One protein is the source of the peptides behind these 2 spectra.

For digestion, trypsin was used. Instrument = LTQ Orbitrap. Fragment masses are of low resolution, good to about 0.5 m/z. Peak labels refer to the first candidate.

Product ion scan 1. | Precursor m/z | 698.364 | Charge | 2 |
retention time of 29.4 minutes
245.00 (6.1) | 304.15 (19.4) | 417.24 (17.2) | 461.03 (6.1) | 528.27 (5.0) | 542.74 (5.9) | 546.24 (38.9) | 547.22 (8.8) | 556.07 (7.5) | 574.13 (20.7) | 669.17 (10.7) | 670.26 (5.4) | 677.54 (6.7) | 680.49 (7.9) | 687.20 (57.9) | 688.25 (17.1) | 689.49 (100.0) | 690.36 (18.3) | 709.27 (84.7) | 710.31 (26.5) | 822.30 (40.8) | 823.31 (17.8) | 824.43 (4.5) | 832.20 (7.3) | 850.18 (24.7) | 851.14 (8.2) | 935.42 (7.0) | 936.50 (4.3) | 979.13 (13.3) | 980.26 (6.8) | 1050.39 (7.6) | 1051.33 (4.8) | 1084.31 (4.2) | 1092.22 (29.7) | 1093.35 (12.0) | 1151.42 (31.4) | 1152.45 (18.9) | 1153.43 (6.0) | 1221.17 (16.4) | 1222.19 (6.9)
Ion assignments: 689.49 precursor-18^2, 709.27 y5, 687.20 b6, 822.30 y6, 546.24 y4, 1151.42 y9, 1092.22 b9, 710.31 y5 iso1, 850.18 b7, 574.13 b5, 304.15 y2, 1152.45 y9 iso1, 823.31 y6 iso1, 417.24 y3, 688.25 b6 iso1, 979.13 b8, 1093.35 b9 iso1, 669.17 b6-18, 547.22 y4 iso1, 851.14 b7 iso1, 1050.39 y8, 556.07 b5-18, 832.20 b7-18, 935.42 y7, 980.26 b8 iso1, 245.00 b2, 461.03 b4, 670.26 b6-18 iso1, 528.27 y4-18, 1051.33 y8 iso1, 936.50 y7 iso1
Proposed sequence: MLTDLLYELER - near certain, 99%

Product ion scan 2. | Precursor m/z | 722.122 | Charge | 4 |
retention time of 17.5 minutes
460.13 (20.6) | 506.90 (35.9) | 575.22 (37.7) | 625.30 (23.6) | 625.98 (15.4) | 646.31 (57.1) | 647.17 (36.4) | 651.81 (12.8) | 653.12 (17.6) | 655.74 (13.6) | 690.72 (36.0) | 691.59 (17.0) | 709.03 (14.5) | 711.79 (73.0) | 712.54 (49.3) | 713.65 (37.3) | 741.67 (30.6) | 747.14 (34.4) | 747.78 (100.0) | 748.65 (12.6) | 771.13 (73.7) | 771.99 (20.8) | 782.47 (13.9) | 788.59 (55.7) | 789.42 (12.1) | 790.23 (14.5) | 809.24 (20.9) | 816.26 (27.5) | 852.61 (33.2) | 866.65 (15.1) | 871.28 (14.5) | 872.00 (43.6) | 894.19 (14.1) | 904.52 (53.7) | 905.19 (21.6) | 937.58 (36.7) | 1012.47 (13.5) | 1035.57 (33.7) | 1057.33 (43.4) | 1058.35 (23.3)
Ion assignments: 771.13 b22^3, 646.31 y6, 788.59 b14^2, 904.52 b26^3, 575.22 y5, 937.58 b17^2, 690.72 b19^3, 506.90 y10^2, 1035.57 b19^2, 852.61 b24^3, 816.26 y8, 460.13 y4, 894.19 b16^2, 655.74 y13^2, 1012.47 y10
Proposed sequence: IKDQLVHLTEDPADPNSPVVAADEGVR - near certain, 99%

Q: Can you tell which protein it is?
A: Thiolase family protein (DEE74_13380, A0A9Q2GYQ4, Ralstonia pickettii).

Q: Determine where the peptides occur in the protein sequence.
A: IKDQLVHLTEDPADPNSPVVAADEGVR (194-220), MLTDLLYELER (357-367).

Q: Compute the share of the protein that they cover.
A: They account for 38 of the protein's 393 residues (10%).